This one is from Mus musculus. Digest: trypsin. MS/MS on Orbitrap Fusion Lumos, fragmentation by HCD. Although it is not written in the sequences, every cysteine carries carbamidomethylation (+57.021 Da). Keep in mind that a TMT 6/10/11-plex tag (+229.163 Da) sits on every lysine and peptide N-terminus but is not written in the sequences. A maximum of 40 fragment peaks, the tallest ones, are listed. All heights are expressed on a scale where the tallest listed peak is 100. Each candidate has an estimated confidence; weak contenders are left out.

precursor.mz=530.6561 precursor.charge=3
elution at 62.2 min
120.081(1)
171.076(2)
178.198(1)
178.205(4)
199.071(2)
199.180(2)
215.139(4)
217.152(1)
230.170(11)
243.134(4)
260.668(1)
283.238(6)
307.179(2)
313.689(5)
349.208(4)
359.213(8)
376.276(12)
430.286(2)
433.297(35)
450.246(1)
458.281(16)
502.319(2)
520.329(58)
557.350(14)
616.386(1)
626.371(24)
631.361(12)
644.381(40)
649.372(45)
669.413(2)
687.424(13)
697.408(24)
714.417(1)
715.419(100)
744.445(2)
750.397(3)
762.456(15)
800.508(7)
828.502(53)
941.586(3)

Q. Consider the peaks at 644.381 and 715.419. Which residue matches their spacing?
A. The residue mass of alanine (A) is 71.037, which matches the gap of 71.038.

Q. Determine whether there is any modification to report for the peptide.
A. No, none to report.

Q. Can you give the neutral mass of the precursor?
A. A neutral mass of 1588.946 Da follows from (m/z − 1.00728) × 3.

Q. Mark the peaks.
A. y1 +K (376.276) | y2 +G (433.297) | y2++ (217.152) | y3 +S (520.329) | y3++ (260.668) | y4 +E (649.372) | y5 +I (762.456) | b1 +E (359.213) | b2 +V (458.281) | b3 +V (557.350) | b4 +S (644.381) | b5 +A (715.419) | b6 +I (828.502) | b7 +I (941.586) | y3-H2O (502.319) | y4-H2O (631.361) | y5-H2O (744.445) | b4-H2O (626.371) | b5-H2O (697.408) | a2 (430.286) | a4 (616.386) | a5 (687.424) | a6 (800.508) | int IE-CO (215.139) | int IE (243.134) | intact tag (230.170)

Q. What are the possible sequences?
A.
1. EVVSAIIESGK 99%